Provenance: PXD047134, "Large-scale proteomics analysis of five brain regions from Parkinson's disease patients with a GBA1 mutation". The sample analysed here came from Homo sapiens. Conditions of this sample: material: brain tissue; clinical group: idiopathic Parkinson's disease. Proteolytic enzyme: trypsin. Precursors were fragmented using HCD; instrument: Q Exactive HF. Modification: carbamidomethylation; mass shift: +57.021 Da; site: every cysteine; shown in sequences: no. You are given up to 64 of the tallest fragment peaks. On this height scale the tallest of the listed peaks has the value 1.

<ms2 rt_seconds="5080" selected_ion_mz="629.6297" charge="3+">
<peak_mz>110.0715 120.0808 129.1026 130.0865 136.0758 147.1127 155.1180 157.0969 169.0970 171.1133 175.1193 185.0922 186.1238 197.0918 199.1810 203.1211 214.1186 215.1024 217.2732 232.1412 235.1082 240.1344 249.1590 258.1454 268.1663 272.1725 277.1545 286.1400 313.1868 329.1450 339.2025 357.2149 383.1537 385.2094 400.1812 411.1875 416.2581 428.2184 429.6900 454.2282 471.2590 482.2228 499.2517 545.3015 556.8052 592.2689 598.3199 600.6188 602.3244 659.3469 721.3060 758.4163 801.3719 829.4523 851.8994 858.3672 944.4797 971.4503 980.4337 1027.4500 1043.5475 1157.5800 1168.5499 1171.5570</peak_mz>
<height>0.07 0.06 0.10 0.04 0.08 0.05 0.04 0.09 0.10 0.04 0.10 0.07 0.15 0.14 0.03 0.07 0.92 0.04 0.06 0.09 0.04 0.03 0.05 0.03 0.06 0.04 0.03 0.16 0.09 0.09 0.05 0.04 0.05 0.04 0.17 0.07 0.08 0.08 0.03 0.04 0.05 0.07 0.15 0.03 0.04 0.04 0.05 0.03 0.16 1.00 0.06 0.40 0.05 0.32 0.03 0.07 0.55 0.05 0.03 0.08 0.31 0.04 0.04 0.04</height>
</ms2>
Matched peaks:
ion	m/z
imm H	110.0715
a2+	157.0969
y1+	175.1193
b2+	185.0922
a3+	258.1454
b3+	286.1400
y7++	429.6900
y5+	592.2689
y16+++	600.6188
y6+	721.3060
y14++	801.3719
y15++	851.8994
y7+	858.3672
y8+	971.4503
y10+	1171.5570
Leading candidate: SPTSDDISLLHESQSDR (90%)
Calculated mass: 1885.8654 Da | Precursor mass error: +1.0 ppm | Intensity explained: 13% | Bonds covered: 9 of 16 | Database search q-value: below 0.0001 | Protein match: RING finger protein 11 (RNF11, Q9Y3C5) | Protein's organism: Homo sapiens | Order not fixed by the main ion series: S4-I7, S8-L9, S13-D16
Probably co-isolated: VNVDAVGGEALGR (2+), giving b2+ 214.1186, y2+ 232.1412, b3+ 313.1868, b5+ 499.2517, y5+ 545.3015, b6+ 598.3199, y6+ 602.3244, y7+ 659.3469, y8+ 758.4163, y9+ 829.4523, y10+ 944.4797, y11+ 1043.5475